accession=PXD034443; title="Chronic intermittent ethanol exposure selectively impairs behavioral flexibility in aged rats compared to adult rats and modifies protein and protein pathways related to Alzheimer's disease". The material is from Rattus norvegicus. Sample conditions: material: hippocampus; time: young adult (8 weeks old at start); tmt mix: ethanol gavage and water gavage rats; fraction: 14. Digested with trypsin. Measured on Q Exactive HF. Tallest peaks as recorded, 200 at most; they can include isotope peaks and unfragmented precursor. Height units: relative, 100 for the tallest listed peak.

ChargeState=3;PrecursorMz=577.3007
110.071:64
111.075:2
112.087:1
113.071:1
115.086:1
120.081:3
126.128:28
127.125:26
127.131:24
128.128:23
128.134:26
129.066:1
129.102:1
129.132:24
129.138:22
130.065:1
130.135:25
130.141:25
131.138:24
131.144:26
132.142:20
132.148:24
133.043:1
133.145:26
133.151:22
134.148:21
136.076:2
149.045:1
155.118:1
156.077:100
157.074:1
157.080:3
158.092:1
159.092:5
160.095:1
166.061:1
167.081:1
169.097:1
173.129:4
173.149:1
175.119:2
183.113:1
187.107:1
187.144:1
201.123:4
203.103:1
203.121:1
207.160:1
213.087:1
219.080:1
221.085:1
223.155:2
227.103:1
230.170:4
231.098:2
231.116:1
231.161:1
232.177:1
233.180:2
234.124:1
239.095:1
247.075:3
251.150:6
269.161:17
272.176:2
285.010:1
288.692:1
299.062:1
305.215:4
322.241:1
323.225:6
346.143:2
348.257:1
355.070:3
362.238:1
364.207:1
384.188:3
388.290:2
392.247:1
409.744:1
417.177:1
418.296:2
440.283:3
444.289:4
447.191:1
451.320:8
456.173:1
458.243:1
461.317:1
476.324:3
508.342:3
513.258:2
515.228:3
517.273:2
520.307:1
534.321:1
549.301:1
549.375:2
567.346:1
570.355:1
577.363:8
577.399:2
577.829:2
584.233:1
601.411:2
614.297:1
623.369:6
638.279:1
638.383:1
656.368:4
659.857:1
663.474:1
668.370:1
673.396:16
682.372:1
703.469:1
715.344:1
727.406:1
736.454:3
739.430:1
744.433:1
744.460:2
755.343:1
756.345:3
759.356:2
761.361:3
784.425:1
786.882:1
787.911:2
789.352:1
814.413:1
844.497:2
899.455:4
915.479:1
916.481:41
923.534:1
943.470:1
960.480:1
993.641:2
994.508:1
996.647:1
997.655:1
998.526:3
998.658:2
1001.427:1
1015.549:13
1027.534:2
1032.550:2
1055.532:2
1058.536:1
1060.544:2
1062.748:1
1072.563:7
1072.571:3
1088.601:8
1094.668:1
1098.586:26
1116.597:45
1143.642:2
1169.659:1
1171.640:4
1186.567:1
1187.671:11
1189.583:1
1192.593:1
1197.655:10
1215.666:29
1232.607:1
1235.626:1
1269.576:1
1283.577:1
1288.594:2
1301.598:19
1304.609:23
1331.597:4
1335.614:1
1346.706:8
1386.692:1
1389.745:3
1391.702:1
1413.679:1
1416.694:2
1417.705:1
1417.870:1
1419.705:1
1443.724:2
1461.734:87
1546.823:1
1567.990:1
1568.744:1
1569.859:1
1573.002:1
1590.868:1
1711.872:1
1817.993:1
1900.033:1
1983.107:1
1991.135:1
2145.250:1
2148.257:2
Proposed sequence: [TMTpro]-RPDAGDVTVMDLH - very strong
Elemental formula: C67[13C]7H121N19[15N]2O24S | Calculated monoisotopic mass: 1728.8790 Da | Mass error: +0.8 ppm | Intensity explained: 79% | Backbone bonds with an ion: 10 of 12 | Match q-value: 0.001 | Species: Rattus norvegicus | Measured neutral mass: 1728.880 Da
Ions assigned:
ion	m/z
y1	156.077
y2	269.161
y3	384.188
y4	515.228
y5	614.297
y6	715.344
y7	814.413
y12	1269.576
b1	461.317
b1²⁺	231.161
b3	673.396
b4	744.433
b6	916.481
b7	1015.549
b8	1116.597
b9	1215.666
b10	1346.706
b11	1461.734
b12²⁺	787.911
y2-H2O	251.150
b3-NH3	656.368
b4-NH3	727.406
b4-NH3²⁺	364.207
b5-NH3	784.425
b6-NH3	899.455
b7-NH3	998.526
b8-H2O	1098.586
b9-H2O	1197.655
b11-H2O	1443.724
a8	1088.601
a9	1187.671
internal-AG	129.066
internal-VT-CO	173.129
internal-VT-H2O	183.113
internal-VT	201.123
internal-VM-CO	203.121
internal-PD	213.087
internal-MD-CO	219.080
internal-VM	231.116
internal-MD	247.075
internal-VMD	346.143
internal-TVMD	447.191
internal-PDAGD	456.173
imm. H	110.071
imm. R-NH3	112.087
tag ion	305.215
reporter	126.128
reporter	127.125
reporter	127.131
reporter	128.128
reporter	128.134
reporter	129.132
reporter	129.138
reporter	130.135
reporter	130.141
reporter	131.138
reporter	131.144
reporter	132.142
reporter	132.148
reporter	133.145
reporter	133.151
reporter	134.148
imm. H+i	111.075
y1+i	157.080